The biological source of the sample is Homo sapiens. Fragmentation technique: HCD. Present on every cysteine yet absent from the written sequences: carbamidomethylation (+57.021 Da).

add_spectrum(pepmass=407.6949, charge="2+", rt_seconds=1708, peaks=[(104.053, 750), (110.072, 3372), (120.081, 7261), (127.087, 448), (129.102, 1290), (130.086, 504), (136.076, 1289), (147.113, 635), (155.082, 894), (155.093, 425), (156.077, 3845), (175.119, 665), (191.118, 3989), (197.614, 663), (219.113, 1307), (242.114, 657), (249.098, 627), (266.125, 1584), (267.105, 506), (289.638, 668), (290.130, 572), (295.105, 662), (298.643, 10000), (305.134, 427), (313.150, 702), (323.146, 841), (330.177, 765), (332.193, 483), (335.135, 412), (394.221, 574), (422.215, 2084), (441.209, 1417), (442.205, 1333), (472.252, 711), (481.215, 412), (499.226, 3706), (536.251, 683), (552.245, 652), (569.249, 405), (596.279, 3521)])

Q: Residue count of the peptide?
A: 8 residues in total.

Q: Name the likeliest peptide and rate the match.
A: FAPGSAQH (probable, 95%)

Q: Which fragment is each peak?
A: Imm-H (110.072) | Imm-F (120.081) | internal PG-CO (127.087) | internal PG (155.082) | y1 (156.077) | a2 (191.118) | b2 (219.113) | internal PGS (242.114) | y2-H2O (266.125) | y6-H2O++ (289.638) | y6-NH3++ (290.130) | y6++ (298.643) | internal APGS (313.150) | internal PGSAQ (441.209) | y4 (442.205) | y5-H2O (481.215) | y5 (499.226) | y6 (596.279)

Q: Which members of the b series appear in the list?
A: b2.